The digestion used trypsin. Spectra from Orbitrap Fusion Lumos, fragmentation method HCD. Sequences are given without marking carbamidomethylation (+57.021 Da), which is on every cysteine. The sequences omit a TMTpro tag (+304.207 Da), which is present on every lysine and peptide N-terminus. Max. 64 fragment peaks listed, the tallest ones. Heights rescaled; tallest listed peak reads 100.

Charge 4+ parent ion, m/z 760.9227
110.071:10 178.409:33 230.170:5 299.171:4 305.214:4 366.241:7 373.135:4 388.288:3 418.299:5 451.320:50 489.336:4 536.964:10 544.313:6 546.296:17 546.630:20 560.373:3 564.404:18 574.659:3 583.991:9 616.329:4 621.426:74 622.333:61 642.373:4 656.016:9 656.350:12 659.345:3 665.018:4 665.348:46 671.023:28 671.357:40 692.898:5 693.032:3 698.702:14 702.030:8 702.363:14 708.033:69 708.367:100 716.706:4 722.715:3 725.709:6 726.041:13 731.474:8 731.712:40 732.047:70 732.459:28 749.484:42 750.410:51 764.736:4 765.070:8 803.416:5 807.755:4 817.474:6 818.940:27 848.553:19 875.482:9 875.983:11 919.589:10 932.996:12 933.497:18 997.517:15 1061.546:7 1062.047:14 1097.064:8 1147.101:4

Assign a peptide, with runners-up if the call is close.
LAAQENRPVTDHLDEQAVQGLK [0.99]

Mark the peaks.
[(110.071, "imm(H)"), (299.171, "int(QAV)"), (305.214, "whole tag"), (373.135, "int(DEQ)"), (418.299, "b1"), (451.320, "y1"), (489.336, "b2"), (544.313, "b7(2+)"), (546.296, "b12(3+)"), (546.630, "b12(3+) iso1"), (560.373, "b3"), (564.404, "y2"), (583.991, "b13(3+)"), (621.426, "y3"), (622.333, "b14(3+)"), (642.373, "b9(2+)"), (665.348, "b15(3+)"), (692.898, "b10(2+)"), (708.033, "b16(3+)"), (708.367, "b16(3+) iso1"), (731.474, "y4-18"), (731.712, "b17(3+)"), (732.047, "b17(3+) iso1"), (732.459, "y4-17"), (749.484, "y4"), (750.410, "b11(2+)"), (764.736, "b18(3+)"), (765.070, "b18(3+) iso1"), (817.474, "b5"), (818.940, "b12(2+)"), (848.553, "y5"), (875.482, "b13(2+)"), (875.983, "b13(2+) iso1"), (919.589, "y6"), (932.996, "b14(2+)"), (933.497, "b14(2+) iso1"), (997.517, "b15(2+)"), (1061.546, "b16(2+)"), (1062.047, "b16(2+) iso1"), (1097.064, "b17(2+)")]

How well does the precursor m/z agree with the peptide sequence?
Compared with the calculated m/z (760.9222), the error amounts to +0.6 ppm.

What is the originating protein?
Tubulin-specific chaperone D (TBCD, Q9BTW9), residues 635 to 656.

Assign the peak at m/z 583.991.
The signal at m/z 583.991 is annotated b13(3+): the first 13 residues (LAAQENRPVTDHL), charge 3+.

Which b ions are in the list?
b1, b2, b3, b5, b7, b9, b10, b11, b12, b13, b14, b15, b16, b17 and b18.